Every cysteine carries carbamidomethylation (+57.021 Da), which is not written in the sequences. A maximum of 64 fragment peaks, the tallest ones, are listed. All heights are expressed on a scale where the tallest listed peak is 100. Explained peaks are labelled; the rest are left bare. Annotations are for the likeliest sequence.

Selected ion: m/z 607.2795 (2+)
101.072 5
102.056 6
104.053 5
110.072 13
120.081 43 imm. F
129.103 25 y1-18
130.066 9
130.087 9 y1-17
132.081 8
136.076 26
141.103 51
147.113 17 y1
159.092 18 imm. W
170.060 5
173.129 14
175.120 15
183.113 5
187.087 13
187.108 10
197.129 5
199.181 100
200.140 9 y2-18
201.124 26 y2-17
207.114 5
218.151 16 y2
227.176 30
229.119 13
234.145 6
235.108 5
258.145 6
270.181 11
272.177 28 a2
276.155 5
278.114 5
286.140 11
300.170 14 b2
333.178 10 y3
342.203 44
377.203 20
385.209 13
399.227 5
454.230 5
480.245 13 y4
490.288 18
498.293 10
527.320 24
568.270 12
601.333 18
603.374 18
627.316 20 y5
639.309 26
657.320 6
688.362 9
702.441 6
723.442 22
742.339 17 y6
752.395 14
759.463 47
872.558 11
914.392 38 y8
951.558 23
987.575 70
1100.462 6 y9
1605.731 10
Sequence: LWGDN(deam)FFDAK
Confidence: 0.99
Molecular formula: C58H76N12O17
Error: -0.6 ppm
Explained intensity: 28%
From protein: Elongation factor 2 (Tb10.70.2650, Q38BE4)
Location: 242-251
Taxon: Trypanosoma brucei
Observed mass: 1212.544 Da

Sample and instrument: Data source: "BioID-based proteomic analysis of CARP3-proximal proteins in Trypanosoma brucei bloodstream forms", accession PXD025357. Taxon: Trypanosoma brucei. Sample details: material: cells; time: bloodstream form. Proteins were subjected to digestion with trypsin. The instrument was Q Exactive. Fragment peaks have been charge-reduced to 1+ wherever their charge could be determined.